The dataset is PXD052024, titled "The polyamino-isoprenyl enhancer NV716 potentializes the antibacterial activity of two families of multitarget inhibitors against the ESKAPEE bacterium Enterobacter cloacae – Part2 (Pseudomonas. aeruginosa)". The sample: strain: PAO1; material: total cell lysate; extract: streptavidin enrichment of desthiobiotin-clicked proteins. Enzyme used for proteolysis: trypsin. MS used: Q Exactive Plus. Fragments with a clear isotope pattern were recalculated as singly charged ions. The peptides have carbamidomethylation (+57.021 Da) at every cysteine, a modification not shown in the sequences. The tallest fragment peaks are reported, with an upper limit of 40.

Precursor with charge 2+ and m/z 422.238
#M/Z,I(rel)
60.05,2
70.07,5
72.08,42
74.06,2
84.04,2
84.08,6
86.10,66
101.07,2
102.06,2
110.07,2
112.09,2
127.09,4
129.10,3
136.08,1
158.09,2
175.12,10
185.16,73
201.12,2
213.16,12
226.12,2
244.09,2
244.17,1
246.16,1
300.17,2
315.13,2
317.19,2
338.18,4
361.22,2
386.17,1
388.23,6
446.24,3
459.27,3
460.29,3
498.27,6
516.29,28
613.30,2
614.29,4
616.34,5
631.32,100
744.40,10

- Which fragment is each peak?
  175.12 y1 +R
246.16 y2 +A
317.19 y3 +A
388.23 y4 +A
459.27 y5 +A
516.29 y6 +G
631.32 y7 +N(deam)
744.40 y8 +I
213.16 b2 +VI
158.09 y1-17
300.17 y3-17
614.29 y7-17
185.16 a2
244.09 internal N(deam)GA
315.13 internal N(deam)GAA
72.08 V immonium
86.10 L/I immonium
112.09 R-17 immonium

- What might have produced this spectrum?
  VIN(deam)GAAAAR, 99%

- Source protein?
  Dihydrolipoyllysine-residue acetyltransferase component of pyruvate dehydrogenase complex (aceF, Q59638), residues 522 to 530.

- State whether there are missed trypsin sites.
  None.